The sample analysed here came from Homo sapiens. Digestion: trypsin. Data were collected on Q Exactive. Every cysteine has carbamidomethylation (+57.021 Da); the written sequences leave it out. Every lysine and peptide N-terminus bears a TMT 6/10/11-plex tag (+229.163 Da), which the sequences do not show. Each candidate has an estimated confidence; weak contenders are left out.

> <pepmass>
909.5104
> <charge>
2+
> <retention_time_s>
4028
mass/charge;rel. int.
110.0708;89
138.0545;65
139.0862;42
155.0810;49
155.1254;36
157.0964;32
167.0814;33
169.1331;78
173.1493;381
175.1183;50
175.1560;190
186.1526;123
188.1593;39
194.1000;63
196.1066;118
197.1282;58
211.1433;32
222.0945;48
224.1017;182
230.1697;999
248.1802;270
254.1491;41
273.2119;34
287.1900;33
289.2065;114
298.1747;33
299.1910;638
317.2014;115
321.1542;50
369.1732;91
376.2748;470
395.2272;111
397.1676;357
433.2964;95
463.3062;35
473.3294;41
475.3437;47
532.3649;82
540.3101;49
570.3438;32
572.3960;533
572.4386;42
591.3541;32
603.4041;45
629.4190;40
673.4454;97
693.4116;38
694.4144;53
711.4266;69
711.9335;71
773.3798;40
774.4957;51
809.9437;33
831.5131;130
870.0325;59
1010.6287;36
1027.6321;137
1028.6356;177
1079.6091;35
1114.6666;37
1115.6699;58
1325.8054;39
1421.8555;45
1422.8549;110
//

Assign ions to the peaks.
376.2748 [y1 +K], 475.3437 [y2 +V], 572.3960 [y3 +P], 673.4454 [y4 +T], 774.4957 [y5 +T], 831.5131 [y6 +G], 1027.6321 [y8 +PV], 1114.6666 [y9 +S], 1421.8555 [y12 +PPL], 711.4266 [y12++], 397.1676 [b1 +S(ph)], 693.4116 [b5-H3PO4], 773.3798 [b5-H2O], 369.1732 [a1], 254.1491 [internal PVG], 298.1747 [internal PLS], 395.2272 [internal PPLS], 591.3541 [internal PPLSPV], 230.1697 [tag ion], 711.9335 [y12++ isotope]

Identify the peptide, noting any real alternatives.
S(ph)PPLSPVGTTPVK
Chance of being right: 0.99

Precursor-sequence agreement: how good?
Compared with the calculated m/z (909.5126), the error amounts to -2.4 ppm.

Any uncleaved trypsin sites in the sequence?
It has none.

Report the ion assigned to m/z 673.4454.
The peak at m/z 673.4454 belongs to y4, i.e. the last 4 residues (TPVK), charge 1+.